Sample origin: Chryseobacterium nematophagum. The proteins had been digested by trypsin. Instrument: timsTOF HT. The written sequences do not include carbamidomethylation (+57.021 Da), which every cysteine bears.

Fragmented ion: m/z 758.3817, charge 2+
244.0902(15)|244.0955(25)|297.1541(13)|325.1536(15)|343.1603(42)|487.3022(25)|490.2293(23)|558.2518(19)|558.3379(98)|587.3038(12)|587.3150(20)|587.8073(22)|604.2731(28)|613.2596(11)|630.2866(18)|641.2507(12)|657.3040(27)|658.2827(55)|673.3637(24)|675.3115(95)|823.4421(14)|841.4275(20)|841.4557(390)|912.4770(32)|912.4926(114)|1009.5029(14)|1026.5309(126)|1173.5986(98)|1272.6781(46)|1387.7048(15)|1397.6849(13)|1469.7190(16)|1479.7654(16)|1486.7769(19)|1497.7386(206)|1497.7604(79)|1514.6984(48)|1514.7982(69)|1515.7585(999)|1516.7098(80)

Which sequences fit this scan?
{"ENVFNAPADAPSKR": "almost certain"}

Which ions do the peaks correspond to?
244.0902 = b2+; 325.1536 = b3-H2O+; 343.1603 = b3+; 487.3022 = y4+; 490.2293 = b4+; 558.3379 = y5+; 587.3038 = y11++; 604.2731 = b5+; 657.3040 = b6-H2O+; 658.2827 = b6-NH3+; 673.3637 = y6+; 675.3115 = b6+; 823.4421 = y8-H2O+; 841.4557 = y8+; 912.4926 = y9+; 1009.5029 = y10-NH3+; 1026.5309 = y10+; 1173.5986 = y11+; 1272.6781 = y12+; 1515.7585 = prec+

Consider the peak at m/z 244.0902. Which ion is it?
mz=244.0902; ion=b2+; description=the first 2 residues (EN), charge 1+

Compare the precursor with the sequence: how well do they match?
Theoretical m/z = 758.3812, thus error = +0.7 ppm.

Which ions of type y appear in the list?
y4, y5, y6, y8, y9, y10, y11 and y12.